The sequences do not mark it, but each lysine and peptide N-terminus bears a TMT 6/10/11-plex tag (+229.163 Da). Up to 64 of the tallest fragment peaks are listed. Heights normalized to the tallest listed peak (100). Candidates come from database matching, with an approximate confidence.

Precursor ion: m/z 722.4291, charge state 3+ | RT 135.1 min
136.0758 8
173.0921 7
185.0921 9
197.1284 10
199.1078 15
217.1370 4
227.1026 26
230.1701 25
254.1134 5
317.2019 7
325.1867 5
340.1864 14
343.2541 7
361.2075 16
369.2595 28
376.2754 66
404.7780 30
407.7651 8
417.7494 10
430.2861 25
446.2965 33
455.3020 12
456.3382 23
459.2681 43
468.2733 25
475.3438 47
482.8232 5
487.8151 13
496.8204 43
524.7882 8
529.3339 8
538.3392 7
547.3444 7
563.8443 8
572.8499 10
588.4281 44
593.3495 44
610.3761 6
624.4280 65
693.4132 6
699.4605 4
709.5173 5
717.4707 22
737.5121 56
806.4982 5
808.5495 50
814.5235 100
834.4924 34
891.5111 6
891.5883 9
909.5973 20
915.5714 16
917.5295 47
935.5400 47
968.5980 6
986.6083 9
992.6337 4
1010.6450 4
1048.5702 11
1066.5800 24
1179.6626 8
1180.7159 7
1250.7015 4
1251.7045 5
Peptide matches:
1. SLYQLTMLATPELVK (99%)
Modified residues: only the fixed ones; Elemental formula: C94[13C]8H171N19[15N]2O27S; Calculated monoisotopic mass: 2164.2583 Da; Mass error: +3.3 ppm; Bonds covered: 13 of 14; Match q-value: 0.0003; Taxon: Drosophila melanogaster; Residues whose order the peaks leave open: Q4-L5
Fragment matches:
imm(Y): 136.0758
internal AT: 173.0921
internal TP: 199.1078
internal PE: 227.1026
whole tag: 230.1701
b1: 317.2019
internal PEL: 340.1864
y1: 376.2754
y5(2+): 407.7651
b2: 430.2861
y2: 475.3438
y3: 588.4281
b3: 593.3495
y4-H2O: 699.4605
y4: 717.4707
a5: 806.4982
y5: 814.5235
b5: 834.4924
y6: 915.5714
b6-H2O: 917.5295
b6: 935.5400
y7-H2O: 968.5980
y7: 986.6083
b7-H2O: 1048.5702
b7: 1066.5800
b8: 1179.6626
b9: 1250.7015
b9+i: 1251.7045

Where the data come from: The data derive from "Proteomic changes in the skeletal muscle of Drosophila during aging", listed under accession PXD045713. The analysed material came from Drosophila melanogaster. Protease used: trypsin. Instrument used: Orbitrap Fusion. Fragmentation used: HCD.